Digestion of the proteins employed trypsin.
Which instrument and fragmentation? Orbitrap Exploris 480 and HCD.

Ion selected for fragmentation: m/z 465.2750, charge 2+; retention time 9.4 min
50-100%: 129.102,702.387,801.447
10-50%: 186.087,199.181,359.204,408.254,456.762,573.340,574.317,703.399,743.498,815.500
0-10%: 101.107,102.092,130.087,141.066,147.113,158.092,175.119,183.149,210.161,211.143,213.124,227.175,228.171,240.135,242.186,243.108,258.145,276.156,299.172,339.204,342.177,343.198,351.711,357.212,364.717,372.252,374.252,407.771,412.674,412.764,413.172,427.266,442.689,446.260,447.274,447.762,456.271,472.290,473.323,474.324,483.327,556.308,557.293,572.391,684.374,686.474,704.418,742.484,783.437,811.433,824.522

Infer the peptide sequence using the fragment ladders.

The neutral mass of the precursor (m/z 465.2750, 2+) is 928.535 Da.

Beginning at water plus a proton (19.018), read the y ions from the C-terminus:
y1 175.119: +156.101 = R
y3 359.204: +184.085 = tentatively P + S, order unknown
y4 472.290: +113.086 = L/I
y5 573.340: +101.050 = T
y6 702.387: +129.047 = E
y7 801.447: +99.060 = V
Between the last y ion and the whole peptide (MH+): 128.10 = K

b series from the N-terminal end, starting value H+ (1.007):
b2 228.171: +227.164 = tentatively K + V, order unknown
b3 357.212: +129.041 = E

Result: KVETL[184.085]R, incomplete where a mass is shown. Each L may be isoleucine.

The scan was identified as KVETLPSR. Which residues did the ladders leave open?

Gap 184.085 -> PS (184.085)
Whole peptide: calculated 928.534 Da, measured 928.535.

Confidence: 0.99
Identified fragments: 101.11 = a1, 158.09 = y1-NH3, 175.12 = y1, 210.16 = b2-H2O, 211.14 = b2-NH3, 228.17 = b2, 339.20 = b3-H2O, 342.18 = y3-NH3, 357.21 = b3, 359.20 = y3, 456.27 = precursor-H2O++, 456.76 = precursor-NH3++, 472.29 = y4, 556.31 = y5-NH3, 573.34 = y5, 684.37 = y6-H2O, 702.39 = y6, 783.44 = y7-H2O, 801.45 = y7